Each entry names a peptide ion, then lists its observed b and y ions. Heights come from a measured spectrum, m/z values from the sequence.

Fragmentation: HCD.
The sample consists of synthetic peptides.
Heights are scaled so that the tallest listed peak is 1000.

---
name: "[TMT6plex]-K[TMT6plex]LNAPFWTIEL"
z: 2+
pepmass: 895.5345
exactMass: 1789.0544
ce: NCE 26
msms:
  261.1445: 50  # y2
  374.2286: 40  # y3
  475.2762: 20  # y4
  491.8261: 30  # b5++
  565.3604: 210  # b6++
  587.4281: 40  # b1
  658.4000: 420  # b7++
  661.3555: 30  # y5
  708.9238: 1000  # b8++
  765.4659: 530  # b9++
  814.5551: 50  # b3
  829.9872: 770  # b10++
  885.5922: 150  # b4
  905.4767: 40  # y7
  1129.7134: 50  # b6
  1315.7927: 30  # b7
  1416.8403: 20  # b8

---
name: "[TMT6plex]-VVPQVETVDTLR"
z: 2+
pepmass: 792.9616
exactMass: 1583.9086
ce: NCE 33
msms:
  175.1190: 160  # y1
  288.2030: 20  # y2
  329.2386: 740  # b1
  389.2507: 410  # y3
  428.3070: 710  # b2
  504.2776: 30  # y4
  579.3117: 50  # y10++
  653.4184: 80  # b4
  704.3937: 110  # y6
  752.4868: 60  # b5
  833.4363: 50  # y7
  881.5294: 70  # b6
  932.5048: 70  # y8
  982.5771: 50  # b7
  1060.5634: 40  # y9
  1081.6455: 30  # b8
  1157.6161: 1000  # y10
  1196.6724: 130  # b9
  1256.6844: 290  # y11
  1297.7201: 30  # b10
  1410.8042: 30  # b11

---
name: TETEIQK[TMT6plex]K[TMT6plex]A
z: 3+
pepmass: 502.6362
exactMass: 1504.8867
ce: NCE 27
msms:
  231.0975: 300  # b2
  332.1452: 40  # b3
  402.7890: 120  # y3++
  447.3128: 120  # y2
  461.1878: 50  # b4
  466.8183: 330  # y4++
  523.3604: 270  # y5++
  587.8817: 210  # y6++
  638.4055: 1000  # y7++
  702.9268: 30  # y8++

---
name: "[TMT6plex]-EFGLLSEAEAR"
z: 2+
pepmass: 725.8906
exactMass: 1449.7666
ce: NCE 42
msms:
  175.1190: 680  # y1
  246.1561: 1000  # y2
  359.2128: 540  # b1
  375.1987: 50  # y3
  446.2358: 280  # y4
  506.2812: 140  # b2
  563.3027: 390  # b3
  575.2784: 40  # y5
  662.3104: 70  # y6
  676.3867: 470  # b4
  775.3945: 60  # y7
  789.4708: 180  # b5
  876.5028: 100  # b6
  888.4785: 20  # y8
  945.5000: 80  # y9
  1005.5454: 90  # b7
  1076.5825: 40  # b8
  1092.5684: 130  # y10
  1205.6251: 20  # b9

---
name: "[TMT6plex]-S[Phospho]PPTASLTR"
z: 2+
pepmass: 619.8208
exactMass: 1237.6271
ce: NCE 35
msms:
  175.1190: 230  # y1
  276.1666: 30  # y2
  389.2507: 20  # y3
  397.1686: 1000  # b1
  421.7402: 50  # y8++
  476.2827: 30  # y4
  547.3198: 30  # y5
  648.3675: 10  # y6
  745.4203: 100  # y7
  763.3589: 10  # b5
  842.4730: 840  # y8
  850.3909: 10  # b6

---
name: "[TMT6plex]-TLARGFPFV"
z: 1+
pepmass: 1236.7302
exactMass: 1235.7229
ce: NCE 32
msms:
  331.2179: 309  # b1
  362.2074: 218  # y3
  444.3019: 436  # b2
  509.2758: 55  # y4
  515.3391: 473  # b3
  671.4402: 1000  # b4
  722.3984: 127  # y6
  728.4617: 218  # b5
  793.4355: 146  # y7
  875.5300: 364  # b6
  906.5196: 164  # y8
  972.5828: 55  # b7
  1119.6512: 273  # b8

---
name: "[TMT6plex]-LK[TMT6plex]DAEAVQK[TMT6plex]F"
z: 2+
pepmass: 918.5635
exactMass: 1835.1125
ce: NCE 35
msms:
  343.2543: 250  # b1
  508.3130: 40  # b5++
  523.3442: 480  # y2
  543.8316: 100  # b6++
  593.3658: 70  # b7++
  651.4027: 440  # y3
  657.3951: 80  # b8++
  700.5121: 230  # b2
  747.4401: 220  # y9++
  750.4711: 200  # y4
  815.5391: 1000  # b3
  821.5082: 310  # y5
  836.0240: 580  # b9++
  886.5762: 130  # b4
  950.5508: 100  # y6
  1015.6188: 430  # b5
  1021.5880: 510  # y7
  1086.6559: 400  # b6
  1136.6149: 170  # y8
  1185.7244: 390  # b7
  1313.7830: 250  # b8
  1493.8728: 90  # y9

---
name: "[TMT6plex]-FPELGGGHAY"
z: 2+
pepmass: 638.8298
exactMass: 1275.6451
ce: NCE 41
msms:
  182.0812: 80  # y1
  253.1183: 30  # y2
  377.2386: 610  # b1
  390.1772: 60  # y3
  474.2914: 40  # b2
  512.7743: 40  # b8++
  561.2416: 30  # y6
  603.3340: 550  # b3
  674.3256: 20  # y7
  716.4180: 190  # b4
  773.4395: 170  # b5
  830.4610: 460  # b6
  887.4824: 1000  # b7
  900.4210: 40  # y9

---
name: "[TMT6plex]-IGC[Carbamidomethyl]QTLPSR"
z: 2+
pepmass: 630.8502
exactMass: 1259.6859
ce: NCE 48
msms:
  175.1190: 1000  # y1
  262.1510: 70  # y2
  343.2543: 320  # b1
  359.2037: 490  # y3
  400.2757: 330  # b2
  472.2878: 150  # y4
  560.3064: 470  # b3
  573.3355: 70  # y5
  688.3650: 400  # b4
  701.3940: 50  # y6
  789.4127: 200  # b5
  918.4462: 130  # y8

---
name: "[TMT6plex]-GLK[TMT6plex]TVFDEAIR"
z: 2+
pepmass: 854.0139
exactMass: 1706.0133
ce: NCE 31
msms:
  175.1190: 350  # y1
  287.1917: 20  # b1
  288.2030: 30  # y2
  359.2401: 240  # y3
  400.2757: 60  # b2
  488.2827: 1000  # y4
  603.3097: 40  # y5
  610.3762: 150  # b7++
  654.3797: 40  # y9++
  674.8975: 100  # b8++
  710.4160: 260  # b9++
  710.9217: 120  # y10++
  750.3781: 30  # y6
  757.5336: 70  # b3
  766.9581: 150  # b10++
  849.4465: 40  # y7
  858.5813: 30  # b4
  950.4942: 50  # y8
  957.6497: 40  # b5
  1104.7181: 30  # b6
  1219.7451: 400  # b7
  1307.7521: 30  # y9
  1348.7877: 70  # b8
  1419.8248: 30  # b9
  1420.8362: 30  # y10
  1532.9088: 40  # b10

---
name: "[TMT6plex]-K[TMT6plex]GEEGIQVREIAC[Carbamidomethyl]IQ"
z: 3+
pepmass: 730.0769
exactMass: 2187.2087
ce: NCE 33
msms:
  147.0764: 1000  # y1
  260.1605: 373  # y2
  294.2177: 60  # b1++
  322.7284: 30  # b2++
  387.2497: 209  # b3++
  420.1911: 75  # y3
  451.7710: 239  # b4++
  480.2817: 194  # b5++
  491.2282: 15  # y4
  536.8238: 164  # b6++
  587.4281: 30  # b1
  600.8531: 239  # b7++
  650.3873: 134  # b8++
  708.3692: 30  # y12++
  728.4378: 45  # b9++
  773.4922: 30  # b3
  792.9591: 105  # b10++
  849.5012: 164  # b11++
  885.0197: 269  # b12++
  889.4560: 60  # y7
  902.5347: 30  # b4
  959.5562: 30  # b5
  965.0350: 687  # b13++
  988.5244: 45  # y8
  1021.5771: 269  # b14++
  1116.5830: 75  # y9
  1286.6885: 45  # y11
  1415.7311: 15  # y12

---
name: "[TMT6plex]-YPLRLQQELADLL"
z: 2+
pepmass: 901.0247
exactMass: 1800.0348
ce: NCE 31
msms:
  245.1860: 40  # y2
  393.2336: 210  # b1
  500.8107: 20  # b6++
  564.8400: 20  # b7++
  603.3704: 10  # b3
  629.3613: 140  # b8++
  685.9033: 110  # b9++
  721.4219: 110  # b10++
  778.9354: 1000  # b11++
  835.4774: 220  # b12++
  1000.6141: 20  # b6
  1257.7153: 20  # b8
  1370.7993: 10  # b9
  1408.8158: 100  # y12
  1556.8634: 20  # b11